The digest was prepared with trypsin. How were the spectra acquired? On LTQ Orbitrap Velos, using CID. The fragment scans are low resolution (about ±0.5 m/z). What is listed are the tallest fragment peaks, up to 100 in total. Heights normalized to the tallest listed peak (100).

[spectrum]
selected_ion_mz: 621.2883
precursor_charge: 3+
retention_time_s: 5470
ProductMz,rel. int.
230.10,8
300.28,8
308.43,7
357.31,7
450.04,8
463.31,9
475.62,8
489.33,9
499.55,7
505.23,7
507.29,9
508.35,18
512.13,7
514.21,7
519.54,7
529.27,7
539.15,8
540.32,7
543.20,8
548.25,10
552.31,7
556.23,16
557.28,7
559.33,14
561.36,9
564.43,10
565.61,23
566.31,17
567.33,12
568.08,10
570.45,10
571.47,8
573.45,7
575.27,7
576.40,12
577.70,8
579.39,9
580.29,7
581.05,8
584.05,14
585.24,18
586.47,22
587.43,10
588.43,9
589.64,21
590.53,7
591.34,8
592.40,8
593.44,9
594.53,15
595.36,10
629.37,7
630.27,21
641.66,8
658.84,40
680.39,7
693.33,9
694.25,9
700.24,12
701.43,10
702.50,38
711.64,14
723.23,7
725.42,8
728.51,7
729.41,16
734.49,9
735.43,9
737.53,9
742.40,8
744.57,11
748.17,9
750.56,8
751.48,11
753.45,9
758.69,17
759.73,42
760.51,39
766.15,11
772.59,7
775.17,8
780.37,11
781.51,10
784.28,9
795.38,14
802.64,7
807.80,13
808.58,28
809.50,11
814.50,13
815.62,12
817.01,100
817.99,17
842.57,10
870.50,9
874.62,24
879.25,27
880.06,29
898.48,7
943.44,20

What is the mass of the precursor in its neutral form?
The calculation (m/z − 1.00728) × 3 returns 1860.843 Da.

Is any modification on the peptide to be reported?
Yes, the peptide carries a heavy SILAC label on K10 and a heavy SILAC label on R15.

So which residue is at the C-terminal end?
Arginine (R)

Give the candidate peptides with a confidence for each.
NDNDSWDYTK[+8.0142]PYLGR[+10.0083]
Reliability: very strong

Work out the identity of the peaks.
b2 (230.10) | y8++ (508.35) | b9++ (556.23) | y10++ (658.84) | y11++ (702.50) | y6 (751.48) | y12++ (759.73) | y13++ (817.01) | y14++ (874.62)

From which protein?
Heterogeneous nuclear ribonucleoprotein L-like (HNRNPLL, Q8WVV9), residues 252 to 266.

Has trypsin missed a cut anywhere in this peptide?
No.

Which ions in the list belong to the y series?
y6, y8, y10, y11, y12, y13 and y14.

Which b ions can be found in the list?
b2 and b9.